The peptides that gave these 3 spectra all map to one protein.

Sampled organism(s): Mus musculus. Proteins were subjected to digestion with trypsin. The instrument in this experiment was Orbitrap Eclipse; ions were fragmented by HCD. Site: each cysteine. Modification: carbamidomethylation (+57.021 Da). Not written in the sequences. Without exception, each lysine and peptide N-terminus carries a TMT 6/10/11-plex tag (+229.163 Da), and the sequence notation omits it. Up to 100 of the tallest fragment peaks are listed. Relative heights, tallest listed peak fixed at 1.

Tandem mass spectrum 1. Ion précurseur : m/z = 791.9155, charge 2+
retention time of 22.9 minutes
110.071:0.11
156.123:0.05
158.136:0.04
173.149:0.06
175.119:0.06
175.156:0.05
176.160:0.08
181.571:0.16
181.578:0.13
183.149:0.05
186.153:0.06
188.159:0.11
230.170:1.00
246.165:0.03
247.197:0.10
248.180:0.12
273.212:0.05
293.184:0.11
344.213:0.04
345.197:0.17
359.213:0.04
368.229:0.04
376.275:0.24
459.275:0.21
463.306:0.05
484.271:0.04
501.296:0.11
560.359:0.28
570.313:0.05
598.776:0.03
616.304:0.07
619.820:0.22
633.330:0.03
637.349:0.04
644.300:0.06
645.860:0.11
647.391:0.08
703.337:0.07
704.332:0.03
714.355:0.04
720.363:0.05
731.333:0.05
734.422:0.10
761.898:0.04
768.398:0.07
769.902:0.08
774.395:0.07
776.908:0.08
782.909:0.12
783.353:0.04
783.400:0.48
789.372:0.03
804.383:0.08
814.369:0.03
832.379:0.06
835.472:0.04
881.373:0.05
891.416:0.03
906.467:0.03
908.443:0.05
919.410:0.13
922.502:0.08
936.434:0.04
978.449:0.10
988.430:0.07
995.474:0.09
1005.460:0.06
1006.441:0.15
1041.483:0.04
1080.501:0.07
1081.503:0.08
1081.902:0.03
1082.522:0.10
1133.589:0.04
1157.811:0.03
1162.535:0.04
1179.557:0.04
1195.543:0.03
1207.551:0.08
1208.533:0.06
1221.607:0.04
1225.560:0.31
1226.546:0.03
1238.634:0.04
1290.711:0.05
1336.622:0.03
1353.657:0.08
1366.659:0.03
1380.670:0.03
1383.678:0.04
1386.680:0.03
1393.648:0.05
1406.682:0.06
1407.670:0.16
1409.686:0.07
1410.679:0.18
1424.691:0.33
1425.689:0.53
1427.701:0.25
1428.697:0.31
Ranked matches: {"DRCSTSSPSK": 0.99}
Interpreted peaks:
cleaved tag: 230.170
b1: 345.197
y1: 376.275
y2: 463.306
b2-NH3: 484.271
b2: 501.296
y3: 560.359
y9++: 619.820
a3: 633.330
b3-NH3: 644.300
y4: 647.391
b4-NH3: 731.333
y5: 734.422
prec-H2O++: 782.909
prec-NH3++: 783.400
b5-NH3: 832.379
y6: 835.472
a6: 908.443
b6-NH3: 919.410
y7: 922.502
b6: 936.434
b7-H2O: 1005.460
b7-NH3: 1006.441
y8: 1082.522
a9: 1179.557
b9: 1207.551
y9-NH3: 1221.607
y9: 1238.634

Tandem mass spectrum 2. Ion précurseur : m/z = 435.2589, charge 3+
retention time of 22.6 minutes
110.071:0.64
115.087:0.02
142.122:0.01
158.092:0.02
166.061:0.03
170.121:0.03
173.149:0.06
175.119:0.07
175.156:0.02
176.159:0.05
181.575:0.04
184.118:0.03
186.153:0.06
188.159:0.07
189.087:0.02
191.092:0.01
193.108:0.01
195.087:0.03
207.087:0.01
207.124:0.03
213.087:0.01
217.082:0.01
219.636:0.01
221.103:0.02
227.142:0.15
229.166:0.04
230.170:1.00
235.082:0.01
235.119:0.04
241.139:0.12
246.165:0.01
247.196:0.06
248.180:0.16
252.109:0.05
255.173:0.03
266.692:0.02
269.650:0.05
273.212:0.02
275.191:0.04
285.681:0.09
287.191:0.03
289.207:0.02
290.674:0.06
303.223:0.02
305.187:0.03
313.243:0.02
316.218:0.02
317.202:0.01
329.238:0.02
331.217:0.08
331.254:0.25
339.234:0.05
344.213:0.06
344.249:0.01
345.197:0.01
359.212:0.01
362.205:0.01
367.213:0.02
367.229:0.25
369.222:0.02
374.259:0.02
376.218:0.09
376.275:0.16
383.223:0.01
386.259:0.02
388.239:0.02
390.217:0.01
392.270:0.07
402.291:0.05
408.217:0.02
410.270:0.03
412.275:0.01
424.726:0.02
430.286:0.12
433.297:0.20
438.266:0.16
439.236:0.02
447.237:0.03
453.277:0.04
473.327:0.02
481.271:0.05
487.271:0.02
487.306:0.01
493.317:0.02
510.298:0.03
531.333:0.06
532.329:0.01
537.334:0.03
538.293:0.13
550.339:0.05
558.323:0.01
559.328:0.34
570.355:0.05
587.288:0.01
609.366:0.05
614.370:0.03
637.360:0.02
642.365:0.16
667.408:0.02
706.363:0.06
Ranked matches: {"GGHGVPHGK": 0.99}
Interpreted peaks:
immonium H: 110.071
cleaved tag: 230.170
b3++: 241.139
int GHG: 252.109
b4++: 269.650
y3++: 285.681
b1: 287.191
a2: 316.218
b2: 344.213
y1: 376.275
y2: 433.297
a3: 453.277
b3: 481.271
a4: 510.298
b4: 538.293
y3: 570.355
a5: 609.366
b5: 637.360
y4: 667.408

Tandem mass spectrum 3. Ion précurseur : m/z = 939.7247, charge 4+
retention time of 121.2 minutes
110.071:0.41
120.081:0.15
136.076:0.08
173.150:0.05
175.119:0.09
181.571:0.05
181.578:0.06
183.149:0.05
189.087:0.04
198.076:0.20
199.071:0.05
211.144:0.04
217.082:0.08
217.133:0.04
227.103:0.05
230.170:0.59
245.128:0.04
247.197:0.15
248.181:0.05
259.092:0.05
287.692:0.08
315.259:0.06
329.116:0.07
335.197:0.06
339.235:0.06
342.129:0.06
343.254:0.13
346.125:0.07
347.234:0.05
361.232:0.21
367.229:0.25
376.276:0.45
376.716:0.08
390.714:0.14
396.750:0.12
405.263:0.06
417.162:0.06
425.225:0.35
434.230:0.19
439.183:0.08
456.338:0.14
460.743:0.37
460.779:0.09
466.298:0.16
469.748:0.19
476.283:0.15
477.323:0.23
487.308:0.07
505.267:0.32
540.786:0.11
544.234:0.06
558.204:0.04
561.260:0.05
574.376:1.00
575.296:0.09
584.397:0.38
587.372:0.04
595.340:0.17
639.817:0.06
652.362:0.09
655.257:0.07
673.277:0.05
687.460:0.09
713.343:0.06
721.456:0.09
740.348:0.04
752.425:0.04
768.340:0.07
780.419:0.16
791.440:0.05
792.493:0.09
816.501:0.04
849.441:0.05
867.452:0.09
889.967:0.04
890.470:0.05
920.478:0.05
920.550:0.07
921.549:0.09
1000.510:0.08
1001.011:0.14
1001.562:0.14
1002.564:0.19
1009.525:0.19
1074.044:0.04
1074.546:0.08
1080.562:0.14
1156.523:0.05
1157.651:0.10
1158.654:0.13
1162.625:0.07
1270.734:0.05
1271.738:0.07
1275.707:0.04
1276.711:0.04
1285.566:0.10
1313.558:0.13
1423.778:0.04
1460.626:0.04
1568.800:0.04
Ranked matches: {"HVEGQSAAASEEALFPFCREPSYFEIPTK": 0.99}
Interpreted peaks:
immonium H: 110.071
immonium F: 120.081
immonium Y: 136.076
int IP-CO: 183.149
int SE-CO: 189.087
int SE-H2O: 199.071
int IP: 211.144
int SE: 217.082
int FP-CO: 217.133
int EP: 227.103
cleaved tag: 230.170
int FP: 245.128
int EE: 259.092
y3++: 287.692
a1: 339.235
int SEE: 346.125
b1: 367.229
y1: 376.276
b5++: 390.714
int ASEE: 417.162
b6-H2O++: 425.225
b6++: 434.230
b7-H2O++: 460.743
b2: 466.298
b7++: 469.748
y2: 477.323
b8++: 505.267
b9++: 540.786
int PFCR: 561.260
y3: 574.376
b10-H2O++: 575.296
b3: 595.340
b11-H2O++: 639.817
b4: 652.362
y4: 687.460
b12++: 713.343
b13-NH3++: 740.348
a5: 752.425
b5: 780.419
y5: 816.501
b6-H2O: 849.441
b6: 867.452
b7-H2O: 920.478
y14++: 1000.510
y14++ isotope: 1001.011
b8: 1009.525
y15++: 1074.044
y15++ isotope: 1074.546
b9: 1080.562
Probably mixed in: LIQHAQIPPEDSEIITNM(+15.99)AHLGVPIVTDSTLR (4+, m/z 939.25): y1 175.119, b2 456.338, y4 476.283, b3 584.397, b4 721.456, b5 792.493, b6 920.550, y9 1001.562, y11 1157.651, y12 1270.734

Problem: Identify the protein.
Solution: Centrosomal protein of 170 kDa (Cep170, Q6A065).